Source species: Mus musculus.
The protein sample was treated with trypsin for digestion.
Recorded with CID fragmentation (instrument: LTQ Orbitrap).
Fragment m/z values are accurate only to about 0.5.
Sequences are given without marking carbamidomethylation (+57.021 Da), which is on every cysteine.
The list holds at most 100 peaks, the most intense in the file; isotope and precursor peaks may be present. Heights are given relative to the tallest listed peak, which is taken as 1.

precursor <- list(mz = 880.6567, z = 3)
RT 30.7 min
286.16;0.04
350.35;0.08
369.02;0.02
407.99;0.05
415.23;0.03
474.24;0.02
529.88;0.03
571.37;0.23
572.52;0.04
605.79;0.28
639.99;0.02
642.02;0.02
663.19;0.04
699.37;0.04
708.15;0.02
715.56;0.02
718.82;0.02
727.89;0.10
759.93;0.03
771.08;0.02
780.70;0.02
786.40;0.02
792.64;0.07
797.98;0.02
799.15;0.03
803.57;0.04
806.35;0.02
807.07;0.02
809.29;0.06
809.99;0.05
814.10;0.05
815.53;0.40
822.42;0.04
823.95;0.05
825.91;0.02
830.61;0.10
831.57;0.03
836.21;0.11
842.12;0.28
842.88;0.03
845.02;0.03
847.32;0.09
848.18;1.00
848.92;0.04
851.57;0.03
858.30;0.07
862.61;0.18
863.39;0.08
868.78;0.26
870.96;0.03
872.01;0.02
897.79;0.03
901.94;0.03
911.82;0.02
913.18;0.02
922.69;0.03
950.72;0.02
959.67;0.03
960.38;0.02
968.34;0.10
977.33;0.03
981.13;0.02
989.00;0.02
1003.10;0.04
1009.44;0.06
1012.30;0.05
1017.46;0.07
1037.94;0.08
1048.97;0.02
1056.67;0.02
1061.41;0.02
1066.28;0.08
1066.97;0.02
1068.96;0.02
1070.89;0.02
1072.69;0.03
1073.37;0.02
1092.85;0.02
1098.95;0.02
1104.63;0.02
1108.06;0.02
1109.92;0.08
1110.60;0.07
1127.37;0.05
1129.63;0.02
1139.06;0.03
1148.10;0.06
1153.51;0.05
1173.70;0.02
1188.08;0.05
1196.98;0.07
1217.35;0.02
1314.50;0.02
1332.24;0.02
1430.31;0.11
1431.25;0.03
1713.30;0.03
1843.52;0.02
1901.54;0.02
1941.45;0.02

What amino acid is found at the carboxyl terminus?
R = arginine.

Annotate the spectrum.
350.35,y(8)++
571.37,y(6)+
572.52,y(6)+ M+1
605.79,y(13)++
699.37,y(8)+
727.89,y(15)++
814.10,y(17)++
847.32,b(9)+
848.18,prec-H3PO4+++
981.13,y(19)++
1009.44,y(20)++
1017.46,y(22)-H3PO4++
1037.94,y(21)++
1056.67,y(11)+
1066.28,y(22)++
1104.63,y(24)-H3PO4++
1109.92,y(23)++
1148.10,y(25)-H3PO4++
1196.98,y(25)++
1217.35,b(13)-H3PO4+
1332.24,b(14)-H3PO4+
1430.31,b(14)+
1431.25,b(14)+ M+1
1713.30,b(17)+
1843.52,b(19)-H3PO4+

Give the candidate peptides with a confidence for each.
CSSSSGGGS(ph)S(ph)GDEDGPELDGAPGGGKR
Match confidence: 0.99

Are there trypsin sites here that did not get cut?
The count is 1, after K26.

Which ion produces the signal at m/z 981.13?
The annotation at m/z 981.13 is y(19)++, which stands for the last 19 residues (SSGDEDGPELDGAPGGGKR), charge 2+.

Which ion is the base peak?
The ion observed at m/z 848.18 is prec-H3PO4+++. It represents the whole peptide after loss of phosphoric acid.

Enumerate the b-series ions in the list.
b9, b14 and b17.